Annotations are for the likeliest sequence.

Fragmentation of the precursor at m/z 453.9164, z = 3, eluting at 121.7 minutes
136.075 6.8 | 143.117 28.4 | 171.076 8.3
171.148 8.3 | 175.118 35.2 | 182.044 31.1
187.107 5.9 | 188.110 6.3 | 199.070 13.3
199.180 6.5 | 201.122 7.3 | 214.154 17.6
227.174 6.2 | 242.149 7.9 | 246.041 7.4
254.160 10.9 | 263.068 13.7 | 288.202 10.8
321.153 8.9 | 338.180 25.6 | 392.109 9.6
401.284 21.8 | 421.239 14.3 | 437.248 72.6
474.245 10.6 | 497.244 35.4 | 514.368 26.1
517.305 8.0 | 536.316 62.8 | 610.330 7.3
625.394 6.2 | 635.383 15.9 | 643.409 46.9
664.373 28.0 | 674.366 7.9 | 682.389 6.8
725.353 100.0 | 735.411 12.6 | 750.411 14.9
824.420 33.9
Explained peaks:
b_6: 725.353
y_3: 437.248
y_4: 536.316
b_4: 497.244
y_1: 175.118
b_7: 824.420
y_2: 338.180
y_5: 635.383
y_6: 750.411
b_2: 254.160
y_2-NH3: 321.153
b_5: 610.330
imm(Y): 136.075
Assignment: RPQDLDVVVYR [very high]
Modifications: none
Formula: C60H98N18O18
Monoisotopic mass: 1358.7306 Da
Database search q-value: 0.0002
Precursor neutral mass: 1358.727 Da
Order not shown by the fragments: R1-P2, Q3-D4
Looks chimeric with: DM[Oxidation]EIILR (2+, m/z 453.24): b_2 263.068, y_2 288.202, b_3 392.109, y_3 401.284, y_4 514.368, y_5 643.409

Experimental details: Digestion enzyme: trypsin. Acquired on Q Exactive with HCD.